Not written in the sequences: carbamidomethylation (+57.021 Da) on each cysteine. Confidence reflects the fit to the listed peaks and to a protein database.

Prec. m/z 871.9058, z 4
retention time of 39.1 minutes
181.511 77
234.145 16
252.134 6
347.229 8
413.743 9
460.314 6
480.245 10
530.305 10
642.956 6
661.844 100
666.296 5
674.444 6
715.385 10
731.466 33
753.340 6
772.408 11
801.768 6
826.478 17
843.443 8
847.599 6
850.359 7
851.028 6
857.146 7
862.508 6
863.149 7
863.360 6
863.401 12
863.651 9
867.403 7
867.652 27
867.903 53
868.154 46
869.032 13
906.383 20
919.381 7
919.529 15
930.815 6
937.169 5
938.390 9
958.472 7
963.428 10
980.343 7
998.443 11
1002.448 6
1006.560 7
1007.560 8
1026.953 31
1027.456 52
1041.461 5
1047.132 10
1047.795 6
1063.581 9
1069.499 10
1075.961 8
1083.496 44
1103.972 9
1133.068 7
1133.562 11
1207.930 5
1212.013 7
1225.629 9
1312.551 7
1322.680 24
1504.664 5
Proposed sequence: KEAESCDCLQGFQVCHSLGGGTGSGMGTLLISK
How sure: 90%
PTMs: only the fixed ones; Chemical formula: C143H234N42O51S4; Theoretical neutral mass: 3483.5891 Da; Precursor mass error: +1.4 ppm; Matched intensity: 28%; Bonds covered: 11 of 32; Species: Chlamydomonas reinhardtii; Neutral mass: 3483.594 Da; Residues whose order the peaks leave open: K1-C8, L9-G19, G20-T22, T28-L29, S32-K33
Peak assignments: y2 (234.145), y3 (347.229), y4 (460.314), y6 (674.444), y7 (731.466), y8 (862.508), p-H2O^4 (867.403), p-NH3^4 (867.652), p-NH3^4 13C (867.903), p-NH3^4 13C2 (868.154), y9 (919.529), b8 (980.343), y10 (1006.560), y10 13C (1007.560), y11 (1063.581), b19^2 (1103.972)

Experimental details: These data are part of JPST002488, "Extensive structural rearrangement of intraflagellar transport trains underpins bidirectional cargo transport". The sample derives from Chlamydomonas reinhardtii. The peptides come from proteins digested with trypsin. Note that the instrument was Orbitrap Eclipse.